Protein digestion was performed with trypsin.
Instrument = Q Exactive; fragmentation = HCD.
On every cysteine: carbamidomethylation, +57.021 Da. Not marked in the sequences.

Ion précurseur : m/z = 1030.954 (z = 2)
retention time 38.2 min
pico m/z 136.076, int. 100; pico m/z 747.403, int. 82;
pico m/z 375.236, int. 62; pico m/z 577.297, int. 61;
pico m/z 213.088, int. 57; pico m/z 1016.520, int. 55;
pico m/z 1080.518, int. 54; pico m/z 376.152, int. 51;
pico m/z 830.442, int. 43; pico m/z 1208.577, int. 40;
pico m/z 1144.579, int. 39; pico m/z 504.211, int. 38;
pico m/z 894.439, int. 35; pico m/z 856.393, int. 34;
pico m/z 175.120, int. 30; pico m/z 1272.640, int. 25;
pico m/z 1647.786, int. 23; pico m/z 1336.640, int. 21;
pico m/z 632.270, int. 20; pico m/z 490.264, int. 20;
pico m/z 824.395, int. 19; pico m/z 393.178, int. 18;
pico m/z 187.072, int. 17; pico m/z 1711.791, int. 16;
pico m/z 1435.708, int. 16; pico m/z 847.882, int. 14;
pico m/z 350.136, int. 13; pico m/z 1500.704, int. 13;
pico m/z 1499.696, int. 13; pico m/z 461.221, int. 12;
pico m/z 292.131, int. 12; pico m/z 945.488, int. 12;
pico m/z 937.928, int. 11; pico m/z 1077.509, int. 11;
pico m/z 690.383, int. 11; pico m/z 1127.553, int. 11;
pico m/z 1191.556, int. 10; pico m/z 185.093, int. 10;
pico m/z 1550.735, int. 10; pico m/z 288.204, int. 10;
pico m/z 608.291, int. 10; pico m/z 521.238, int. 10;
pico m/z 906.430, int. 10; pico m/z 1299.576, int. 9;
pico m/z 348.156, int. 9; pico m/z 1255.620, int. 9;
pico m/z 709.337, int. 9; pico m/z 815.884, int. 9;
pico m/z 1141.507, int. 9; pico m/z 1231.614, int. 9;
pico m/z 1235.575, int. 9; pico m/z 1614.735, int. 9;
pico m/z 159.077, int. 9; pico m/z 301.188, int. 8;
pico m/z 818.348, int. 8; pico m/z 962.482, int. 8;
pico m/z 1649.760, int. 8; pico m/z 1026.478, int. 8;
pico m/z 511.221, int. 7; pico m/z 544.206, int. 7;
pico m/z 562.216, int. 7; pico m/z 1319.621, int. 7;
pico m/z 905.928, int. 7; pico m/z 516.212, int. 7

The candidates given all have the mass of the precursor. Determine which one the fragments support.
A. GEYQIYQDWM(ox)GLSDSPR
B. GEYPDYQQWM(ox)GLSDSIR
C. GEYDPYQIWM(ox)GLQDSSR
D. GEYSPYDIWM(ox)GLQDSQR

The answer is B, GEYPDYQQWM(ox)GLSDSIR.

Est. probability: 0.99
Fragment matches: 136.076 (imm Y), 747.403 (y7), 375.236 (y3), 577.297 (y5), 213.088 (PD internal), 1016.520 (y9-CH4SO), 1080.518 (y9), 376.152 (YPD internal), 830.442 (y8-CH4SO), 1208.577 (y10), 1144.579 (y10-CH4SO), 504.211 (PDYQ internal), 894.439 (y8), 856.393 (y14++), 175.120 (y1), 1272.640 (y11-CH4SO), 1647.786 (y14-CH4SO), 1336.640 (y11), 632.270 (PDYQQ internal), 490.264 (y4), 824.395 (y14-CH4SO++), 187.072 (b2), 1711.791 (y14), 1435.708 (y12-CH4SO), 847.882 (y14-NH3++), 350.136 (b3), 1500.704 (y12 isotope), 1499.696 (y12), 292.131 (YQ internal), 937.928 (y15++), 690.383 (y6), 1191.556 (y10-NH3), 185.093 (PD-CO internal), 1550.735 (y13-CH4SO), 288.204 (y2), 906.430 (y15-CH4SO++ isotope), 1614.735 (y13), 159.077 (a2), 818.348 (PDYQQW internal), 544.206 (b5-H2O), 562.216 (b5), 1319.621 (y11-NH3), 905.928 (y15-CH4SO++)
Probably co-isolated: YRLPSNVDQSALSCSLSADGM(ox)LTFCGPK/3 at m/z 1030.82, with 301.188 (y3), 461.221 (y4), 608.291 (y5), 709.337 (y6), 945.488 (b8), 1026.478 (y9), 1141.507 (y10), 1231.614 (b11), 1299.576 (y12)